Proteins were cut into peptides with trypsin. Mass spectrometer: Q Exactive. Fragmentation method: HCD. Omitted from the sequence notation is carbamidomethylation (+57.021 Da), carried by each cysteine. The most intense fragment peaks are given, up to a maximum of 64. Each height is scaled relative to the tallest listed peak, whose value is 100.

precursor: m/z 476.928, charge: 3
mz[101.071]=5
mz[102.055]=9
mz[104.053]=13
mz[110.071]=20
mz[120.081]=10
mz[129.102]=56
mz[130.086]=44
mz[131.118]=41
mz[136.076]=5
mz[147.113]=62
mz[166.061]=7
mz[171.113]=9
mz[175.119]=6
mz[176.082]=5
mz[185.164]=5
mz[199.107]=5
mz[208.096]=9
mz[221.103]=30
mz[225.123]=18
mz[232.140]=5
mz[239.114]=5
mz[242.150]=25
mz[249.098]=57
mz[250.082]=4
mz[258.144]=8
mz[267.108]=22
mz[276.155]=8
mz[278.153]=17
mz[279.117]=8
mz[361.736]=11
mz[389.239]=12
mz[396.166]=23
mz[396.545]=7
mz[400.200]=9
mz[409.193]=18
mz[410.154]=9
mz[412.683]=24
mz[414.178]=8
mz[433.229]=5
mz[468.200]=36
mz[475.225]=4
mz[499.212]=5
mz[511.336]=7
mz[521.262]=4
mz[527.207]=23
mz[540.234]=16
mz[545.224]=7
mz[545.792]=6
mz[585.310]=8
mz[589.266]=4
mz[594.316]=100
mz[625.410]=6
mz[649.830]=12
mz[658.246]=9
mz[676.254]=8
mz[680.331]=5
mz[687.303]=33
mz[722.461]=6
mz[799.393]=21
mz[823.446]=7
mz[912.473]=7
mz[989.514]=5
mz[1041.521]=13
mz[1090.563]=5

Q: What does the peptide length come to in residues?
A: Number of residues: 12.

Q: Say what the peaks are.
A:
y1 +K 147.113
y2 +E 276.155
y3 +I 389.239
y9 1090.563
y9^2+ 545.792
y10^2+ +P 594.316
y10^3+ 396.545
b2 +IQ 242.150
y1-18 129.102
y1-17 130.086
y2-18 258.144
y10-18^2+ 585.310
y11-17^2+ 649.830
b2-17 225.123
imm(Q) 101.071
imm(E) 102.055

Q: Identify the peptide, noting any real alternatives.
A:
  IQPTTDRIDIEK, probability 99%